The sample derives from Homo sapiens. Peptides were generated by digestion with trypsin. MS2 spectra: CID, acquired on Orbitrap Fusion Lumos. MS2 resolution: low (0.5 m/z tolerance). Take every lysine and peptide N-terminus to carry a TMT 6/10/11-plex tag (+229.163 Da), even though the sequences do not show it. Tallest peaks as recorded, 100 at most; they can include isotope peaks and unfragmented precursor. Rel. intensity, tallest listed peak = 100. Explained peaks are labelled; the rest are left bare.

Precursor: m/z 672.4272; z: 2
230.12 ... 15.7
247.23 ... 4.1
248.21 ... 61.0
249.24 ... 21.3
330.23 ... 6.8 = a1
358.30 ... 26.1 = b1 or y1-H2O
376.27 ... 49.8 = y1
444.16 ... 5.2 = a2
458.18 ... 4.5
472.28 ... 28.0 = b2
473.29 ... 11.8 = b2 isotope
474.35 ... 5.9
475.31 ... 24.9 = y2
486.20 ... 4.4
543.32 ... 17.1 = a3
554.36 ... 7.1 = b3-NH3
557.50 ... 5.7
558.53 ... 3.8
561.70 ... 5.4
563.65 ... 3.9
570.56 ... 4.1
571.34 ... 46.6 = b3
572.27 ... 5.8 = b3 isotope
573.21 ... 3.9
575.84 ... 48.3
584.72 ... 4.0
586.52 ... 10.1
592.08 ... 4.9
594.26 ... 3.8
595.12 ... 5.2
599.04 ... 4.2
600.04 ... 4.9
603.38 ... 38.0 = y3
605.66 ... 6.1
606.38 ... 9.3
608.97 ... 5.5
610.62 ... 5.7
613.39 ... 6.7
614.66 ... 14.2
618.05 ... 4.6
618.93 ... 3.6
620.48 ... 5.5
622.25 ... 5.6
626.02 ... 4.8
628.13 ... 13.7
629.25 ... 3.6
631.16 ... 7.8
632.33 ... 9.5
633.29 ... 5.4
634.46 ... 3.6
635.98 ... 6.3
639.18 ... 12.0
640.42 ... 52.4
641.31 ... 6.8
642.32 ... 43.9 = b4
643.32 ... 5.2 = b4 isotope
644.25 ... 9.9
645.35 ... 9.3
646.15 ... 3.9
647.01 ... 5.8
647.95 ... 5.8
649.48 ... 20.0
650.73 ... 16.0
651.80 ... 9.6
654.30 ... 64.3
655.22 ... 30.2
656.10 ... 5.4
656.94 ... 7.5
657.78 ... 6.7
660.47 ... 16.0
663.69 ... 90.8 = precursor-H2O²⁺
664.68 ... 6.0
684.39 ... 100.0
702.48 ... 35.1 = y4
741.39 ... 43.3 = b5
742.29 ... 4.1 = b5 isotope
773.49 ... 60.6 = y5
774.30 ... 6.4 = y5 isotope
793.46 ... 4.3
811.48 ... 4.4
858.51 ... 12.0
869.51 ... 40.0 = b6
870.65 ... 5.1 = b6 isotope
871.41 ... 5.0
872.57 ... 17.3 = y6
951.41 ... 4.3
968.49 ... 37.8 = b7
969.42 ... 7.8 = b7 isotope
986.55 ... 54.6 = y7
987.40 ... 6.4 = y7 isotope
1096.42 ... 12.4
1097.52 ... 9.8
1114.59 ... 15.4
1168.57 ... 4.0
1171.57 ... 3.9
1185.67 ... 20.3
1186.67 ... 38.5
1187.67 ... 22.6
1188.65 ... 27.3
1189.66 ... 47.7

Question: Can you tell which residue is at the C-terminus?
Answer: That is lysine (K).

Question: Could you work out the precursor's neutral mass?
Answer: 1342.840 Da, obtained as 2 × (m/z − 1.00728).

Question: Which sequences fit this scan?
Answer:
- QNVAVQVK (high, 99%)